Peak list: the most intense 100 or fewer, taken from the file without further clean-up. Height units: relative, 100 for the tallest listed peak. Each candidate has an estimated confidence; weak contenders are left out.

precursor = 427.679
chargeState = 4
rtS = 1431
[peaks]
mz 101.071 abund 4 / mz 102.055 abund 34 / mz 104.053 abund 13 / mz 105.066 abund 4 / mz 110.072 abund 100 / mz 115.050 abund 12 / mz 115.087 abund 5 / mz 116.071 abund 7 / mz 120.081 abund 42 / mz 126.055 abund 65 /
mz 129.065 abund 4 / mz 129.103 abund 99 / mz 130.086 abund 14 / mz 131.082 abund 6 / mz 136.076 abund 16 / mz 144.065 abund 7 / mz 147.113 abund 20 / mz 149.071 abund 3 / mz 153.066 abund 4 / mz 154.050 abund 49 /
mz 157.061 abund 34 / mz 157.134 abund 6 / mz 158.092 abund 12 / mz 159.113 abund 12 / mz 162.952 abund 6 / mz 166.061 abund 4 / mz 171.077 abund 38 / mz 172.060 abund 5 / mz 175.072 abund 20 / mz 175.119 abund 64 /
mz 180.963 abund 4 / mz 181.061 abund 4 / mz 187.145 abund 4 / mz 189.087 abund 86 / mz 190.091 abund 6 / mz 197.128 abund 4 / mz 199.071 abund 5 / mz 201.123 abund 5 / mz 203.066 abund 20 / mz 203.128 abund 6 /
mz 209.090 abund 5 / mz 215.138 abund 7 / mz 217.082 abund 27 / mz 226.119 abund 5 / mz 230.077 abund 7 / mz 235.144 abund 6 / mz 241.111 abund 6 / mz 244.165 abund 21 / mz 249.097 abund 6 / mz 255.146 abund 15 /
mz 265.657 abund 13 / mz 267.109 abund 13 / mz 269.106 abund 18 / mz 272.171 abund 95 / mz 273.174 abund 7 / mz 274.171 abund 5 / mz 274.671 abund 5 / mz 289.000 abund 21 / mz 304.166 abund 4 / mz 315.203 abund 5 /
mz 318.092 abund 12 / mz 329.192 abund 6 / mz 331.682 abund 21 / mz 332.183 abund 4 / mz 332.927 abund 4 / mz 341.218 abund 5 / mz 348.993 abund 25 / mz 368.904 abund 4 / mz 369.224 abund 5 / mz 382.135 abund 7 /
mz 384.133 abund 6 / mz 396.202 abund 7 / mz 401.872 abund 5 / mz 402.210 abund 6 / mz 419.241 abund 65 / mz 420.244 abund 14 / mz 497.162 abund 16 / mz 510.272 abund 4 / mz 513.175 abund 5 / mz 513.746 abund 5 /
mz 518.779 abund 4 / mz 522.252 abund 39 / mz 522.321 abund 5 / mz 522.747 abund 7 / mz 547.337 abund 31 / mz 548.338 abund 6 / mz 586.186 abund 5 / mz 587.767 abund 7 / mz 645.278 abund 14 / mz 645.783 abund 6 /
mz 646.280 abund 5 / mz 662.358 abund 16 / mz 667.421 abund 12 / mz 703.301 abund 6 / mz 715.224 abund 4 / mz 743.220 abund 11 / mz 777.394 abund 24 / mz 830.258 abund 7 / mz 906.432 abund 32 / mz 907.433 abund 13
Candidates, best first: {"SESDDMHEDDKFPR": "99%"}
Mods: none
Theoretical neutral mass: 1706.6842 Da
Intensity explained: 59%
Protein: LD29573p (Rexo5, Q9VRX7)
Protein positions: 297-310
Species: Drosophila melanogaster
Residues whose order the peaks leave open: S1-E2, S3-D4
Explained peaks:
110.072  H immonium
272.171  y2
189.087  a2
419.241  y3
175.119  y1
120.081  F immonium
522.252  y8++
102.055  E immonium
906.432  y7
547.337  y4
217.082  b2
777.394  y6
331.682  y5++
175.072  int SD-CO
203.066  int SD
269.106  int MH
662.358  y5
497.162  int HEDD
255.146  y2-NH3
420.244  y3 isotope
645.278  y10++
265.657  y4-NH3++
907.433  y7 isotope
267.109  int HE
104.053  M immonium
318.092  int SDD
158.092  y1-NH3
587.767  y9++
273.174  y2 isotope
382.135  int HED
249.097  int HE-H2O
548.338  y4 isotope
402.210  y3-NH3
384.133  int DMH
645.783  y10++ isotope
241.111  int MH-CO
190.091  a2 isotope
513.175  int DMHE
199.071  b2-H2O
513.746  y8-NH3++
274.171  y4++
646.280  y10++ 2nd isotope
332.183  y5++ isotope

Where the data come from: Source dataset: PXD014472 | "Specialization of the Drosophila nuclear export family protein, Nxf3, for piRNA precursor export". Sample from Drosophila melanogaster. Digestion enzyme: trypsin. The peptide ions were fragmented by HCD; the mass spectrometer was Q Exactive HF.